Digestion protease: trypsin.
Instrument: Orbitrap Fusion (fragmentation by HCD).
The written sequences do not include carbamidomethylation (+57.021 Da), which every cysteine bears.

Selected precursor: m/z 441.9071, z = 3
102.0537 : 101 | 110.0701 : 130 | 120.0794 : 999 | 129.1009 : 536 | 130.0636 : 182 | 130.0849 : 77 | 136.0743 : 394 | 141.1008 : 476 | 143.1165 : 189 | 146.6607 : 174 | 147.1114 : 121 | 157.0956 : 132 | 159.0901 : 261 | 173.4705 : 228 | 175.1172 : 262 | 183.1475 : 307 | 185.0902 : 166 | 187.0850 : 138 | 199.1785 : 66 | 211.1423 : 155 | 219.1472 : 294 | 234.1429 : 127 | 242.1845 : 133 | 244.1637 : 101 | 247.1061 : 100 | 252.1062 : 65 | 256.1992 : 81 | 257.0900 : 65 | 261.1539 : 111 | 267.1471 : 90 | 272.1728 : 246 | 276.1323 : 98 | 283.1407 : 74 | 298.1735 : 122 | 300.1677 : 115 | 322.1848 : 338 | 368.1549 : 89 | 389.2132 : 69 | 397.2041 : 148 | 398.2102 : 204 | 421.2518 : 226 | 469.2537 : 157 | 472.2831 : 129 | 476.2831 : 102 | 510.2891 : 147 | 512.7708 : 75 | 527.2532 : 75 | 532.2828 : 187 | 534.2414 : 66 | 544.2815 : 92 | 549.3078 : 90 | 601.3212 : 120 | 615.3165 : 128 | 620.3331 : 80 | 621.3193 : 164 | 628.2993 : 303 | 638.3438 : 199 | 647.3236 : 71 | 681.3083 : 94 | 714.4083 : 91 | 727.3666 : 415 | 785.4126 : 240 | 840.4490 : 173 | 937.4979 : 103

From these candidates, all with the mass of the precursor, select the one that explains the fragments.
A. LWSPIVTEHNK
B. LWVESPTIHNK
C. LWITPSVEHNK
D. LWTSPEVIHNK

Answer: A
Matching the b and y ions to the spectrum gives 12 for A, 7 for B, 7 for C and 6 for D.

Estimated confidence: 0.99
Interpreted peaks: 102.0537 is imm E, 110.0701 is imm H, 129.1009 is y1-H2O+, 130.0849 is y1-NH3+, 147.1114 is y1+, 159.0901 is imm W, 261.1539 is y2+, 272.1728 is a2+, 298.1735 is int SPI, 300.1677 is b2+, 368.1549 is int TEH, 398.2102 is y3+, 469.2537 is y8++, 512.7708 is y9++, 527.2532 is y4+, 532.2828 is b9++, 628.2993 is y5+, 727.3666 is y6+, 840.4490 is y7+, 937.4979 is y8+
Likely also present: VFQLYSK (2+, m/z 442.75): 234.1429 is y2+, 397.2041 is y3+, 510.2891 is y4+, 638.3438 is y5+, 785.4126 is y6+